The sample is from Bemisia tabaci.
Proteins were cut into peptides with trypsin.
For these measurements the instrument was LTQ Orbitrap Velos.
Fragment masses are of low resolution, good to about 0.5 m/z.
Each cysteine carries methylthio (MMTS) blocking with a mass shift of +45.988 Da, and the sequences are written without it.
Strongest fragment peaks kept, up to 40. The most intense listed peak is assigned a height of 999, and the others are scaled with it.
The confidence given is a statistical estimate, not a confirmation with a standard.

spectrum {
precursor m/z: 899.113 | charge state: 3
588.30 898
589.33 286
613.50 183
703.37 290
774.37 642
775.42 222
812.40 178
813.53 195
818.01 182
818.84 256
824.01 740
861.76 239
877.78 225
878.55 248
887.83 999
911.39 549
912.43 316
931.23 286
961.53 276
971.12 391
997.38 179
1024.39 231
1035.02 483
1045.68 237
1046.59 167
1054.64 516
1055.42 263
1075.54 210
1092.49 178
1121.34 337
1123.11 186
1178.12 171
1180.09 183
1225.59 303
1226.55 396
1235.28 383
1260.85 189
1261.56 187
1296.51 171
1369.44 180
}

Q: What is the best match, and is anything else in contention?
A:
#1 LLNNGDKWESEIASNIHADHLYR: 99%

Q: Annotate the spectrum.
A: 588.30 (y4), 589.33 (y4+i), 613.50 (y10(2+)), 703.37 (y5), 774.37 (y6), 775.42 (y6+i), 813.53 (y14(2+)), 824.01 (y21(3+)), 861.76 (y22(3+)), 877.78 (y15(2+)), 911.39 (y7), 912.43 (y7+i), 961.53 (b17(2+)), 971.12 (y16(2+)), 997.38 (b18(2+)), 1024.39 (y8), 1035.02 (y17(2+)), 1045.68 (b19-18(2+)), 1054.64 (b19(2+)), 1092.49 (y18(2+)), 1121.34 (y19(2+)), 1123.11 (b20(2+)), 1178.12 (y20(2+)), 1225.59 (y10), 1235.28 (y21(2+)), 1261.56 (b22(2+)), 1296.51 (y11)

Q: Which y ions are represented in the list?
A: y4, y5, y6, y7, y8, y10, y11, y14, y15, y16, y17, y18, y19, y20, y21 and y22.

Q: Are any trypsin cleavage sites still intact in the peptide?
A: The enzyme failed to cut after K7, giving a count of 1.

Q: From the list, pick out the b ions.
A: b17, b18, b19, b20 and b22.

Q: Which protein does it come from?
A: 4Fe-4S ferredoxin-type domain-containing protein (BEMITA_LOCUS7924, A0A9P0AEI8), residues 186 to 208.